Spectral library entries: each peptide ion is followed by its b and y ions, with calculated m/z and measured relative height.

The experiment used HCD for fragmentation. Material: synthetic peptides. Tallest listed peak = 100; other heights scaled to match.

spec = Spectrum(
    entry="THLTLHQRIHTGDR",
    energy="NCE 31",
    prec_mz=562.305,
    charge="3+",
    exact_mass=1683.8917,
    ms2=[(175.119, 10, "y1"), (239.114, 35, "b2"), (352.198, 12, "b3"), (427.733, 1, "y7(2+)"), (448.215, 4, "y4"), (453.246, 1, "b4"), (491.762, 3, "y8(2+)"), (494.278, 1, "b8(2+)"), (560.292, 8, "y9(2+)"), (566.330, 1, "b5"), (585.274, 1, "y5"), (616.834, 9, "y10(2+)"), (619.349, 1, "b10(2+)"), (667.358, 47, "y11(2+)"), (698.358, 1, "y6"), (723.900, 100, "y12(2+)"), (755.897, 3, "b13(2+)")]
)

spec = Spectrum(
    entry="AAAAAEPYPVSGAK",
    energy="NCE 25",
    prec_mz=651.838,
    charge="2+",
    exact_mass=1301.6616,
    ms2=[(143.081, 12, "b2"), (147.113, 4, "y1"), (214.119, 28, "b3"), (218.150, 5, "y2"), (285.156, 29, "b4"), (356.193, 22, "b5"), (362.203, 3, "y4"), (409.724, 7, "y8(2+)"), (474.245, 2, "y9(2+)"), (485.235, 26, "b6"), (558.325, 10, "y6"), (580.801, 3, "y12(2+)"), (616.320, 3, "y13(2+)"), (721.388, 5, "y7"), (745.352, 3, "b8"), (818.441, 100, "y8"), (842.404, 2, "b9"), (947.483, 28, "y9"), (1018.520, 27, "y10"), (1089.557, 9, "y11"), (1160.595, 3, "y12")]
)

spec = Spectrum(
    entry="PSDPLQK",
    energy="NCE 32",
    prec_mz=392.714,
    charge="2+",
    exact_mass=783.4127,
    ms2=[(147.113, 49, "y1"), (185.092, 20, "b2"), (275.171, 29, "y2"), (300.119, 51, "b3"), (388.255, 9, "y3"), (397.172, 21, "b4"), (485.308, 100, "y4"), (510.256, 18, "b5"), (600.335, 10, "y5"), (687.367, 63, "y6")]
)

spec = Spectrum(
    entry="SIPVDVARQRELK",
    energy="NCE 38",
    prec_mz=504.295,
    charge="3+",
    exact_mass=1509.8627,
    ms2=[(147.113, 6, "y1"), (201.123, 13, "b2"), (260.197, 4, "y2"), (298.176, 1, "b3"), (389.239, 1, "y3"), (415.254, 1, "y6(2+)"), (450.772, 2, "y7(2+)"), (483.772, 1, "b9(2+)"), (500.307, 40, "y8(2+)"), (557.820, 46, "y9(2+)"), (561.823, 1, "b10(2+)"), (607.354, 50, "y10(2+)"), (655.881, 100, "y11(2+)"), (673.399, 2, "y5"), (1114.633, 1, "y9")]
)

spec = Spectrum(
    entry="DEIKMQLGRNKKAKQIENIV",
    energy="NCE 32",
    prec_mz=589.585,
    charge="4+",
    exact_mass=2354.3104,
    ms2=[(118.086, 39, "y1"), (231.170, 7, "y2"), (245.077, 30, "b2"), (309.152, 1, "b5(2+)"), (358.161, 4, "b3"), (481.270, 2, "b12(3+)"), (486.256, 1, "b4"), (536.284, 2, "b9(2+)"), (547.647, 1, "b14(3+)"), (590.333, 20, "b15(3+)"), (593.306, 1, "b10(2+)"), (617.296, 3, "b5"), (628.028, 24, "b16(3+)"), (657.353, 3, "b11(2+)"), (671.042, 22, "b17(3+)"), (709.056, 100, "b18(3+)"), (715.398, 1, "y6"), (721.401, 3, "b12(2+)"), (745.355, 1, "b6"), (746.751, 26, "b19(3+)"), (747.435, 25, "y19(3+)"), (756.919, 2, "b13(2+)"), (820.967, 9, "b14(2+)"), (884.996, 7, "b15(2+)"), (941.538, 8, "b16(2+)"), (1006.060, 2, "b17(2+)"), (1063.081, 3, "b18(2+)")]
)

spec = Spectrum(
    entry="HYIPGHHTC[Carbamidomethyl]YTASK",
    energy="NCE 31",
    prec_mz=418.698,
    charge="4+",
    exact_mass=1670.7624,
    ms2=[(147.113, 100, "y1"), (234.145, 84, "y2"), (301.130, 37, "b2"), (305.182, 69, "y3"), (365.165, 8, "y6(2+)"), (406.230, 57, "y4"), (414.214, 86, "b3"), (415.689, 13, "y7(2+)"), (421.706, 15, "b7(2+)"), (472.230, 22, "b8(2+)"), (512.242, 9, "y13(3+)"), (552.246, 19, "b9(2+)"), (569.293, 19, "y5"), (581.259, 12, "y10(2+)"), (629.785, 10, "y11(2+)"), (705.347, 14, "b6")]
)

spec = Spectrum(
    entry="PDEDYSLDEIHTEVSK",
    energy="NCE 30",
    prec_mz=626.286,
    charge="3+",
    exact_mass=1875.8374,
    ms2=[(147.113, 64, "y1"), (213.087, 95, "b2"), (234.145, 65, "y2"), (333.213, 22, "y3"), (342.130, 33, "b3"), (350.685, 54, "y6(2+)"), (407.227, 36, "y7(2+)"), (457.157, 58, "b4"), (462.256, 17, "y4"), (471.748, 15, "y8(2+)"), (529.262, 19, "y9(2+)"), (563.304, 72, "y5"), (585.804, 23, "y10(2+)"), (629.320, 58, "y11(2+)"), (657.778, 10, "b11(2+)"), (700.362, 100, "y6"), (707.252, 22, "b6"), (710.851, 47, "y12(2+)"), (768.365, 41, "y13(2+)"), (772.823, 17, "b13(2+)"), (813.446, 28, "y7"), (832.886, 45, "y14(2+)"), (890.400, 74, "y15(2+)"), (935.363, 16, "b8"), (942.489, 20, "y8"), (1057.516, 39, "y9"), (1064.406, 14, "b9"), (1170.600, 21, "y10"), (1257.632, 22, "y11")]
)

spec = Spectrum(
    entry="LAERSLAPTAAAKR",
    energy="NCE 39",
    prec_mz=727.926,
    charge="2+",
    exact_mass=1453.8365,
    ms2=[(175.119, 100, "y1"), (185.128, 41, "b2"), (303.214, 5, "y2"), (314.171, 9, "b3"), (357.716, 3, "y7(2+)"), (374.251, 4, "y3"), (419.743, 3, "b8(2+)"), (445.288, 5, "y4"), (470.267, 23, "b9(2+)"), (470.272, 23, "b4"), (516.325, 5, "y5"), (541.304, 4, "b11(2+)"), (557.304, 4, "b5"), (571.344, 29, "y11(2+)"), (617.373, 5, "y6"), (635.865, 4, "y12(2+)"), (670.388, 7, "b6"), (671.383, 5, "y13(2+)"), (714.426, 64, "y7"), (741.425, 26, "b7"), (785.463, 38, "y8"), (898.547, 19, "y9"), (939.526, 5, "b9"), (985.579, 39, "y10"), (1010.563, 9, "b10"), (1081.600, 14, "b11"), (1152.637, 10, "b12"), (1280.732, 23, "b13")]
)